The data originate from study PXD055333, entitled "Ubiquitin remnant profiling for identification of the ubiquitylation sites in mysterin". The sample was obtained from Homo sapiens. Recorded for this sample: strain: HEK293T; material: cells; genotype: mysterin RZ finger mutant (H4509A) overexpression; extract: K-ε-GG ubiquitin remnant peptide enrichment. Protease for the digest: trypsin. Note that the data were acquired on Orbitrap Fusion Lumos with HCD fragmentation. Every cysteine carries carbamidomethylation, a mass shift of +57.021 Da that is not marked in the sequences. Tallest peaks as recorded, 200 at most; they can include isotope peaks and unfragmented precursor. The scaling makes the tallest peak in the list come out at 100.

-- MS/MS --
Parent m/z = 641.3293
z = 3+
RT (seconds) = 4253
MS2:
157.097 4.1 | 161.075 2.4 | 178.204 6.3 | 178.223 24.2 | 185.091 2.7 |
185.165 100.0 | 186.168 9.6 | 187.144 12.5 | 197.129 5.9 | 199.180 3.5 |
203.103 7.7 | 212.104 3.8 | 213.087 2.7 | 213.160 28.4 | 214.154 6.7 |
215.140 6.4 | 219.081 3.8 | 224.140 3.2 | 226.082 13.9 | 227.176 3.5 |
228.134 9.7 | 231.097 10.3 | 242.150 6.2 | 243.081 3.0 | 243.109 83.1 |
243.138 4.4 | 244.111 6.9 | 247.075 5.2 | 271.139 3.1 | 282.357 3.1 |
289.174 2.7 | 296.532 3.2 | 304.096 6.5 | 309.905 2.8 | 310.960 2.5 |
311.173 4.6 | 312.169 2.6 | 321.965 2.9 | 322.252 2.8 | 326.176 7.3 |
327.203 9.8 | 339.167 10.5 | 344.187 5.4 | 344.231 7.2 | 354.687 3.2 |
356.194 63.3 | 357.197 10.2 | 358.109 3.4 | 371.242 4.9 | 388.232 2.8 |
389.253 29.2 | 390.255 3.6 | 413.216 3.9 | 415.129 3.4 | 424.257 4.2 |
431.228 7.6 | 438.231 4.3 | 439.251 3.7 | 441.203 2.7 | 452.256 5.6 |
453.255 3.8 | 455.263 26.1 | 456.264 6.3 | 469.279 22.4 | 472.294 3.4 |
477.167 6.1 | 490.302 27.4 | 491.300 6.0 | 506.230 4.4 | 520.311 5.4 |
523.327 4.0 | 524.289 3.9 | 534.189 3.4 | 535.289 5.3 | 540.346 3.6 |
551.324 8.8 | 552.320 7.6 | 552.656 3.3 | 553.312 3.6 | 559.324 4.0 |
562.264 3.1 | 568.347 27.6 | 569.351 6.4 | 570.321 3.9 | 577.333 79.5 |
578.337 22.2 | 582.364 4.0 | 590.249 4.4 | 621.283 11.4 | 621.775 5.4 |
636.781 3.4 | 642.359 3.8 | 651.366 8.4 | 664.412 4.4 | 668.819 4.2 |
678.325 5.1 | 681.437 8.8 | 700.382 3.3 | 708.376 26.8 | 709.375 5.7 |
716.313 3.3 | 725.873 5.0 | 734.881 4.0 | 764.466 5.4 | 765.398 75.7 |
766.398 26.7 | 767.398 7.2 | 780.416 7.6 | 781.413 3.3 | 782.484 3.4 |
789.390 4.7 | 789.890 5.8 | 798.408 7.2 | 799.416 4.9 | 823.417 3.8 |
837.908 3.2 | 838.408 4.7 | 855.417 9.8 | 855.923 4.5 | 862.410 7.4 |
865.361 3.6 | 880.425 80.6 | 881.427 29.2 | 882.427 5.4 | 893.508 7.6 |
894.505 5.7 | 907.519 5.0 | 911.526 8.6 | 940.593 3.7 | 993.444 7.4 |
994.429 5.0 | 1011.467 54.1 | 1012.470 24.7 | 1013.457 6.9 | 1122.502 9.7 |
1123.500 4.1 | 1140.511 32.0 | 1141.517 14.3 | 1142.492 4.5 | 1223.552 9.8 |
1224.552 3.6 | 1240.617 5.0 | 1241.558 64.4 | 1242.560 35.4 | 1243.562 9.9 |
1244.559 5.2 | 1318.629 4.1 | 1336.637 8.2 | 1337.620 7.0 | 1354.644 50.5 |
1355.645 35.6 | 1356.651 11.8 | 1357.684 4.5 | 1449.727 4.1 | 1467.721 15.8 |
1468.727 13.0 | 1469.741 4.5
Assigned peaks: 185.165 (a2), 186.168 (a2 M+1), 187.144 (internal LT-CO), 197.129 (internal LT-H2O), 199.180 (internal IL-CO), 203.103 (internal TE-CO), 213.087 (internal TE-H2O), 213.160 (b2), 215.140 (internal LT), 219.081 (internal MS), 227.176 (internal IL), 228.134 (internal IN), 231.097 (internal TE), 242.150 (internal QI), 243.109 (internal NQ), 244.111 (internal NQ M+1), 247.075 (internal MD), 289.174 (y4++), 304.096 (internal MDG), 327.203 (b3), 344.187 (internal LTE), 354.687 (y5++), 356.194 (internal INQ), 357.197 (internal INQ M+1), 371.242 (y2-H2O), 389.253 (y2), 390.255 (y2 M+1), 413.216 (internal STK[GG]-H2O), 431.228 (internal STK[GG]), 455.263 (b4), 456.264 (b4 M+1), 469.279 (internal INQI), 472.294 (y3-H2O), 477.167 (internal TEMD), 490.302 (y3), 551.324 (b5-NH3), 559.324 (y4-H2O), 568.347 (b5), 569.351 (b5 M+1), 577.333 (y4), 578.337 (y4 M+1), 621.283 (y10++), 664.412 (b6-NH3), 668.819 (y11-H2O++), 681.437 (b6), 708.376 (y5), 709.375 (y5 M+1), 764.466 (b7-H2O), 765.398 (y6), 766.398 (y6 M+1), 767.398 (y6 M+2), 782.484 (b7), 789.390 (y13-H2O++), 789.890 (y13-NH3++), 855.417 (y14++), 855.923 (y14++ M+1), 862.410 (y7-H2O), 880.425 (y7), 881.427 (y7 M+1), 882.427 (y7 M+2), 893.508 (b8-H2O), 894.505 (b8-H2O M+1), 911.526 (b8), 1011.467 (y8), 1012.470 (y8 M+1), 1122.502 (y9-H2O), 1123.500 (y9-H2O M+1), 1140.511 (y9), 1141.517 (y9 M+1), 1223.552 (y10-H2O), 1224.552 (y10-H2O M+1), 1241.558 (y10), 1242.560 (y10 M+1), 1243.562 (y10 M+2), 1244.559 (y10 M+3), 1336.637 (y11-H2O), 1337.620 (y11-NH3), 1354.644 (y11), 1355.645 (y11 M+1), 1356.651 (y11 M+2), 1449.727 (y12-H2O), 1467.721 (y12), 1468.727 (y12 M+1), 1469.741 (y12 M+2)
Call: VINQILTEMDGMSTK[GG]K (firm, 98%)
Modified residues: a diglycine remnant of ubiquitin on K15
Error: +0.6 ppm
Share of listed intensity explained: 81%
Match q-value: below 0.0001
Protein: Transitional endoplasmic reticulum ATPase (VCP, P55072)
Precursor neutral mass: 1920.966 Da
Residues the ladder does not order: V1-I2, K15-K16